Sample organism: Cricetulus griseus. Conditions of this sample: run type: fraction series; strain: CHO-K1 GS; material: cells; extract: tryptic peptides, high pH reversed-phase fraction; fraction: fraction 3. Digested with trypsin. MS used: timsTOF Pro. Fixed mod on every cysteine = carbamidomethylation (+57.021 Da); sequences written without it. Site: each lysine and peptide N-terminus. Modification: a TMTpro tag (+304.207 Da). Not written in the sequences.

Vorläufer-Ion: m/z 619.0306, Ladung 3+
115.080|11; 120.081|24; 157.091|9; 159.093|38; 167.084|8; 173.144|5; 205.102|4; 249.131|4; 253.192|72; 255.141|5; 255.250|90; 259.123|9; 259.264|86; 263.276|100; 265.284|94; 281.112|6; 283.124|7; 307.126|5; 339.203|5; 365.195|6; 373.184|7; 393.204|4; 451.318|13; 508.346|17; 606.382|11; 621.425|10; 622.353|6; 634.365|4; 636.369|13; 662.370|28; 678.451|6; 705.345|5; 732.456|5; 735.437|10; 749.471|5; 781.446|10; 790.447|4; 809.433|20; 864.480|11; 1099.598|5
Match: VEEFLSPQLGK
Reliability: firm
Mods: only the fixed ones
Elemental formula: C73[13C]14H141N15[15N]4O24
Calculated mass: 1854.0748 Da
Error: -2.6 ppm
Share of listed intensity explained: 16%
Backbone bonds with an ion: 6 of 10
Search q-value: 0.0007
Neutral mass: 1854.070 Da
Peptide ends: one end was not made by the enzyme
Annotated peaks:
115.080|11 ?; 120.081|24 imm. F; 157.091|9 ?; 159.093|38 ?; 167.084|8 ?; 173.144|5 ?; 205.102|4 ?; 249.131|4 ?; 253.192|72 ?; 255.141|5 ?; 255.250|90 ?; 259.123|9 ?; 259.264|86 ?; 263.276|100 ?; 265.284|94 ?; 281.112|6 ?; 283.124|7 ?; 307.126|5 ?; 339.203|5 ?; 365.195|6 ?; 373.184|7 ?; 393.204|4 ?; 451.318|13 y1; 508.346|17 y2; 606.382|11 ?; 621.425|10 y3; 622.353|6 ?; 634.365|4 a3; 636.369|13 ?; 662.370|28 b3; 678.451|6 ?; 705.345|5 ?; 732.456|5 y4-17; 735.437|10 ?; 749.471|5 y4; 781.446|10 ?; 790.447|4 ?; 809.433|20 b4; 864.480|11 ?; 1099.598|5 ?